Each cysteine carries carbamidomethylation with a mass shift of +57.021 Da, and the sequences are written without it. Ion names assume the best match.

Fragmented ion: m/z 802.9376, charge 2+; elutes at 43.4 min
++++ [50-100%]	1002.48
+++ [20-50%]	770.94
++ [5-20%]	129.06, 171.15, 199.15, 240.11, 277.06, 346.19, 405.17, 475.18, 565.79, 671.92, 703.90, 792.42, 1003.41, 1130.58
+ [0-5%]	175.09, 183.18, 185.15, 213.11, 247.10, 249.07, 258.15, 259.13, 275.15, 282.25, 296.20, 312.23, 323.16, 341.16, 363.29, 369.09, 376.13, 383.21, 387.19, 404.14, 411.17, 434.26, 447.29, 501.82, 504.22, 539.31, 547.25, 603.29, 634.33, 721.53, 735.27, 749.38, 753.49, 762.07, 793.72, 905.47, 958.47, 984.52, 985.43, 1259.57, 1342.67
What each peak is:
y1: 175.09
y4: 434.26
y5: 547.25
y6: 634.33
y7: 735.27
y8: 792.42
y9: 905.47
y10: 1002.48
y10(2+): 501.82
y11: 1130.58
y11(2+): 565.79
y12: 1259.57
y13(2+): 703.90
y14(2+): 753.49
b2: 199.15
b3: 346.19
b4: 475.18
b5: 603.29
y10-18: 984.52
a2: 171.15
y10+i: 1003.41
Candidates:
1. VVM[Oxidation]EKPLGTSLATSR (99%)
Modified residues: oxidation on M3
Molecular formula: C68H121N19O23S
Intensity explained: 60%
Bond coverage: 12 of 14
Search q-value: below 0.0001
Measured neutral mass: 1603.861 Da

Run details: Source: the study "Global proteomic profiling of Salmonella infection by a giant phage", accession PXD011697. The material is from Salmonella phage SPN3US. Experimental condition: material: cells; medium: M9CA medium with glucose. Proteins were cut into peptides with trypsin. Tandem mass spectra were obtained on Orbitrap Fusion Lumos. Fragment m/z values are accurate only to about 0.5.